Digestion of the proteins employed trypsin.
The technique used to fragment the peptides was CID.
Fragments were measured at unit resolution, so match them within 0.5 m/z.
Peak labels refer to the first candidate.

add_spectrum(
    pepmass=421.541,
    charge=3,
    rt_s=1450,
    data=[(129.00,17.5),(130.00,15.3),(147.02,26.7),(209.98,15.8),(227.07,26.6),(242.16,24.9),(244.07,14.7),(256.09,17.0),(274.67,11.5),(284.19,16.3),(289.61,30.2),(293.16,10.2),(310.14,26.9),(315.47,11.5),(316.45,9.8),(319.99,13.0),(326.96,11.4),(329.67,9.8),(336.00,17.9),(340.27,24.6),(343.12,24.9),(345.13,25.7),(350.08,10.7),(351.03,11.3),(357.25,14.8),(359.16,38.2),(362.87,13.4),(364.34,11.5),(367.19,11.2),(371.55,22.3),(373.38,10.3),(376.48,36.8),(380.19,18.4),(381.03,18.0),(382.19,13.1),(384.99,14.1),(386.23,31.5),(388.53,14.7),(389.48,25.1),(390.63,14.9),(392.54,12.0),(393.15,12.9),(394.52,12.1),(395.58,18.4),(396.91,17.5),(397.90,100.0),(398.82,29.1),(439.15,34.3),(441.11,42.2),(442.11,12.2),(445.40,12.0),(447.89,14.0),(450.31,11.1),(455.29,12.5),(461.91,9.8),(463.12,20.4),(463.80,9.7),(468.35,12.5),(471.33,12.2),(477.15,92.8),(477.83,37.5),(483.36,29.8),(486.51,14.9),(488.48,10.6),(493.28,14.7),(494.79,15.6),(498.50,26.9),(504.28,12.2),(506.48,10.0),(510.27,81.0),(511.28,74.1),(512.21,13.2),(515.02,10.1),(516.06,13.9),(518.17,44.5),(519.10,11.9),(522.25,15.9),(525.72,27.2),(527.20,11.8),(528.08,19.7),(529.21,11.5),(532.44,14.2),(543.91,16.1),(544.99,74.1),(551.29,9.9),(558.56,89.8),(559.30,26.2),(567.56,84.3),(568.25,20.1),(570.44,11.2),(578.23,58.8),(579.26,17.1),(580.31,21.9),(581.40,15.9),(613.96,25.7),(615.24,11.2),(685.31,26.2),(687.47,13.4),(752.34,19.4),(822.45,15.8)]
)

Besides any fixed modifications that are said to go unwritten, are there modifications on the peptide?
Yes, propionamide on C6.

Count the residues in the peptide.
Residues: 10.

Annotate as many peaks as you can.
147.02 y1, 310.14 y2, 441.11 y3, 578.23 y4, 752.34 y5, 376.48 y5 2+, 461.91 y7 2+, 510.27 y8 2+, 244.07 b2, 256.09 b5 2+, 685.31 b6, 343.12 b6 2+, 822.45 b7, 477.15 b8 2+, 558.56 b9 2+, 227.07 b2-NH3, 380.19 b4-H2O, 442.11 y3 iso1, 579.26 y4 iso1

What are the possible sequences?
SRPGLC(pam)HMYK, fairly high

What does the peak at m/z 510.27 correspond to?
The peak at m/z 510.27 is y8 2+: the last 8 residues (PGLCHMYK), charge 2+.

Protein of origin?
Myelin basic protein (Mbp, P02688, Rattus norvegicus), residues 76 to 85 (shared; other genes: 1).

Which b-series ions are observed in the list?
b2, b5, b6, b7, b8 and b9.